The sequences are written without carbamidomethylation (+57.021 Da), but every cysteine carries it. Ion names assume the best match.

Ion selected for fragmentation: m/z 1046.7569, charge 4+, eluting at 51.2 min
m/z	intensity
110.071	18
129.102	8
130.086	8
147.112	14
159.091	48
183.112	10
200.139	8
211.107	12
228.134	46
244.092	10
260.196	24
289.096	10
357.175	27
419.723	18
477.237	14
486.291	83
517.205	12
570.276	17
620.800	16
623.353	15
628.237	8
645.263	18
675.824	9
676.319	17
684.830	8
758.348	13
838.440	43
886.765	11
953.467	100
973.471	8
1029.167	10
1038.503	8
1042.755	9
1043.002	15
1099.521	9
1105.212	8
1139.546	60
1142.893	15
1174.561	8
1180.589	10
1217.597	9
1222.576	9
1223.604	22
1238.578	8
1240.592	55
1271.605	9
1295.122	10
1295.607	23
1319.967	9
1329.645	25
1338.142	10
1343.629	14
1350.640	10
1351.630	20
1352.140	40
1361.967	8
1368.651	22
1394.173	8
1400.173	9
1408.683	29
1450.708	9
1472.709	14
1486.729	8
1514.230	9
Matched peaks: [(147.11, "y1 +K"), (260.20, "y2 +L"), (486.29, "y4 +PE"), (623.35, "y5 +H"), (838.44, "y7 +SQ"), (419.72, "y7^2"), (953.47, "y8 +N(+0.98)"), (477.24, "y8^2"), (1139.55, "y9 +W"), (570.28, "y9^2"), (1240.59, "y10 +T"), (620.80, "y10^2"), (1368.65, "y11 +Q"), (684.83, "y11^2"), (1223.60, "y21^2"), (1329.65, "y23^2 +PD"), (886.77, "y23^3"), (1394.17, "y24^2 +E"), (1450.71, "y25^2 +L"), (1029.17, "y27^3 +NA"), (1142.89, "y30^3 +NNL"), (1180.59, "y31^3 +L"), (228.13, "b2 +LN"), (357.18, "b3 +E"), (517.21, "b4 +C"), (645.26, "b5 +Q"), (758.35, "b6 +L"), (1099.52, "b9 +NNL"), (1238.58, "b21^2"), (1295.61, "b23^2 +GG"), (1352.14, "b24^2 +L"), (1408.68, "b25^2 +I"), (1472.71, "b26^2 +Q"), (129.10, "y1-H2O"), (130.09, "y1-NH3"), (1222.58, "y10-H2O"), (1350.64, "y11-H2O"), (1351.63, "y11-NH3"), (675.82, "y11-H2O^2"), (676.32, "y11-NH3^2"), (211.11, "b2-NH3"), (628.24, "b5-NH3"), (1343.63, "b24-NH3^2"), (1400.17, "b25-NH3^2"), (1514.23, "b27-H2O^2"), (200.14, "a2"), (244.09, "internal NE"), (289.10, "internal CQ"), (110.07, "immonium H"), (159.09, "immonium W")]
Plausible peptides:
- LNECQLNNLNALEPDHRVESEGGLIQTWN(+0.98)SQHPELK (99%)
Modifications: deamidation on N29
Elemental formula: C178H279N53O62S
Intensity explained: 89%
Cleavages seen: 22 of 35
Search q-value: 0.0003
Stretches of unproven order: L1-N2, N7-L9, N10-A11, P14-D15, H16-E21, S30-Q31, P33-E34

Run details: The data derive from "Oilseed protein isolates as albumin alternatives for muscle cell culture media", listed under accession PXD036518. The sample: organism: Glycine max; material: soybean protein isolate; extract: alkaline extraction, acid precipitation, soluble at pH 7.2, ultrafiltration 3 kDa. Proteolytic enzyme: trypsin. The measurements used Orbitrap Exploris 480 as the mass spectrometer and HCD for fragmentation.